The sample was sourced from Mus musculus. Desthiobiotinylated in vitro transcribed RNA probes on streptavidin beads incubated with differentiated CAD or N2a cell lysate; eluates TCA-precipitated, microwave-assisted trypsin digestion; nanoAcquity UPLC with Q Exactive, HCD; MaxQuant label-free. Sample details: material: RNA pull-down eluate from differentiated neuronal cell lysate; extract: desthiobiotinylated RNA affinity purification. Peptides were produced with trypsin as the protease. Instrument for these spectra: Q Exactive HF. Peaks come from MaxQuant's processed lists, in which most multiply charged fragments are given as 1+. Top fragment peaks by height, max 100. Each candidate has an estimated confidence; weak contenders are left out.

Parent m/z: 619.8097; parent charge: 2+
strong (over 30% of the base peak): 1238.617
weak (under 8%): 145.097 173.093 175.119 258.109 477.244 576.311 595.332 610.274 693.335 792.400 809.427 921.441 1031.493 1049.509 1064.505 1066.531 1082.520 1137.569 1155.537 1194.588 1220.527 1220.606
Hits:
* TAQEVDTYRR	0.99
Elemental formula: C51H83N17O19; Share of listed intensity explained: 85%; Bonds covered: 5 of 9
Marked peaks: 175.119: y1; 595.332: y4; 809.427: y6; 1066.531: y8; 1137.569: y9; 173.093: b2; 1064.505: b9; 693.335: y5-17; 792.400: y6-17; 921.441: y7-17; 1049.509: y8-17; 145.097: a2; 1238.617: p